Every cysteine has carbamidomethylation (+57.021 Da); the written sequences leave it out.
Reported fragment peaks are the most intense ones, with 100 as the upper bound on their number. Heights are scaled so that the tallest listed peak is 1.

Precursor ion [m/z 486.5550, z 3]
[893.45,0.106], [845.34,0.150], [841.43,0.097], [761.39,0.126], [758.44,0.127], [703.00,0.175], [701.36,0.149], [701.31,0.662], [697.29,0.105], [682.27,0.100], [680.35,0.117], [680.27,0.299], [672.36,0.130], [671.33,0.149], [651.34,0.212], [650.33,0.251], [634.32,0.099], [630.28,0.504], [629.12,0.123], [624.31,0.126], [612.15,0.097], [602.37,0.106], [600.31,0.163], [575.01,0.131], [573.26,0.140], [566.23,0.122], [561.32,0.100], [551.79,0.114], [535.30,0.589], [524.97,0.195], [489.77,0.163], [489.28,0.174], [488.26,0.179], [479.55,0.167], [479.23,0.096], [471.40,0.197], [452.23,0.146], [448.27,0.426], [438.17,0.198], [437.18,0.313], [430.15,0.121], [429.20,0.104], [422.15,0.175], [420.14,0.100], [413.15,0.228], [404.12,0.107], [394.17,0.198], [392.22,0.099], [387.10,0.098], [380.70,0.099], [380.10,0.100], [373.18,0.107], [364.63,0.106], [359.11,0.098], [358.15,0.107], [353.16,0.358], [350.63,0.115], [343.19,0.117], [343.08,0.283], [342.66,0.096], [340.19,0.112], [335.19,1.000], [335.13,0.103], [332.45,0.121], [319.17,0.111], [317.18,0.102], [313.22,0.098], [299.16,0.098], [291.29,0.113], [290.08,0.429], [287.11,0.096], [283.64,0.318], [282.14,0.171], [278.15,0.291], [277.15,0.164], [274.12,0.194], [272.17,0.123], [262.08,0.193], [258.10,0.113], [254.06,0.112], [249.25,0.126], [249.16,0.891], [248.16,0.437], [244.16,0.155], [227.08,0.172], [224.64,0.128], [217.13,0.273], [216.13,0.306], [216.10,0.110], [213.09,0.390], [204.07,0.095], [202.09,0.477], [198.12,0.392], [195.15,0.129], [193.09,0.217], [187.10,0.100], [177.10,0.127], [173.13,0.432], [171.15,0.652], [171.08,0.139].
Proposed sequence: YICENQDSISTK
Confidence: very high
Alternative assignments: nothing close
Chemical formula: C60H96N16O24S | Precursor mass error: -5.0 ppm
Assignments:
248.16  y2
335.19  y3
448.27  y4
224.64  y4^2
535.30  y5
650.33  y6
277.15  b2
437.18  b3
566.23  b4
680.27  b5
317.18  y3-H2O
249.16  a2
404.12  CEN internal

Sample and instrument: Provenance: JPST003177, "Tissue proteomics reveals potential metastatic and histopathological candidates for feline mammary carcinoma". Peptides were produced with trypsin as the protease.